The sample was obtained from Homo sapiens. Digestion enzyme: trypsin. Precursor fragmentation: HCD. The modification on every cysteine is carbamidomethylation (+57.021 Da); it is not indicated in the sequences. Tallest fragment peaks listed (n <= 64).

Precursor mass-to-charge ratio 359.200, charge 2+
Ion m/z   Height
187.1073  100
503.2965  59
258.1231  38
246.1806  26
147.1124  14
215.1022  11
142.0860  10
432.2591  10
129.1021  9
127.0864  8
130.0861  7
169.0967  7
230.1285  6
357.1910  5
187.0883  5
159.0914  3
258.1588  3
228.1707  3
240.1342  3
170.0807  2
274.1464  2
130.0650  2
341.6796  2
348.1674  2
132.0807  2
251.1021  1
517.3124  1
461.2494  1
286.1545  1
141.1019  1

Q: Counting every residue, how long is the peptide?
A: 6 amino acid residues.

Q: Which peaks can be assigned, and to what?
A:
147.1124,y1+ +K
246.1806,y2+ +V
432.2591,y3+ +W
503.2965,y4+ +A
215.1022,b2+ +DV
129.1021,y1-H2O+
130.0861,y1-NH3+
228.1707,y2-H2O+
187.1073,a2+
230.1285,internal AW-CO
258.1231,internal AW
258.1588,internal WV-CO
286.1545,internal WV
357.1910,internal VAW
159.0914,Imm-W

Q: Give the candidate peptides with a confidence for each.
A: DVAWVK
Estimated probability: 0.95

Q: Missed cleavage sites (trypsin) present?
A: None were missed.

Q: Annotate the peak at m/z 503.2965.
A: m/z 503.2965 represents y4+, namely the last 4 residues (AWVK), charge 1+.

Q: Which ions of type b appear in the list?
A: b2.